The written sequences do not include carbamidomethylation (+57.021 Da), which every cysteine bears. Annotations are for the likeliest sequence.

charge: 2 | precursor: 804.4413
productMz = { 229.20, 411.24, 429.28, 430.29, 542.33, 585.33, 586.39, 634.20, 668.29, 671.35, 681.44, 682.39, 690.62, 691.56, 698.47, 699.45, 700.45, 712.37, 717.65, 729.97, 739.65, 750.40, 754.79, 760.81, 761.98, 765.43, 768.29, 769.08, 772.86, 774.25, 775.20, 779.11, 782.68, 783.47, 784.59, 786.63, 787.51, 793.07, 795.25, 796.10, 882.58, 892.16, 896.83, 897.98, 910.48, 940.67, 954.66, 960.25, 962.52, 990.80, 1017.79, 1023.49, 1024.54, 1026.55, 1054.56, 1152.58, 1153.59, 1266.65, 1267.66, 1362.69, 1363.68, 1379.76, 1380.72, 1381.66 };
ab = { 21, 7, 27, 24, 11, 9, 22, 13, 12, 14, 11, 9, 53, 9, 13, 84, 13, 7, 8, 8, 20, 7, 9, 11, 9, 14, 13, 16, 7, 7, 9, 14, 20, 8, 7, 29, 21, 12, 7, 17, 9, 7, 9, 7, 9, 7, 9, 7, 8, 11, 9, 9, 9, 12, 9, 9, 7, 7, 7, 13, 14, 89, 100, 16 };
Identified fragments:
m/z 229.20: y2 +PL
m/z 585.33: y5 +ENL
m/z 698.47: y6 +L
m/z 940.67: y8 +NQ
m/z 1054.56: y9 +N
m/z 668.29: b6
m/z 910.48: b8 +NQ
m/z 1023.49: b9 +L
m/z 1152.58: b10 +E
m/z 1266.65: b11 +N
m/z 1379.76: b12 +L
m/z 681.44: y6-17
m/z 765.43: b7-17
m/z 1362.69: b12-17
m/z 1153.59: b10 iso1
m/z 1267.66: b11 iso1
Sequence: AIQLQNNQLENLPL
ID confidence: 0.99
Mods: none
Monoisotopic mass: 1606.8679 Da
Mass error: +0.1 ppm
Matched intensity: 24%
Source protein: Leucine-rich repeat-containing protein 15 (LRRC15, Q8TF66)
Protein positions: 393-406
Organism: Homo sapiens
Neutral mass: 1606.868 Da
Residues whose order the peaks leave open: A1-Q5, N7-Q8, P13-L14

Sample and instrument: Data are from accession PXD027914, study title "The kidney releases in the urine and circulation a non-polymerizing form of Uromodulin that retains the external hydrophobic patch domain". Derived from Homo sapiens. Experimental condition: method: Orbitrap Fusion Lumos, chymotrypsin digest, CID. For digestion, chymotrypsin was used. Fragmentation was carried out by CID. Fragments were measured at unit resolution, so match them within 0.5 m/z.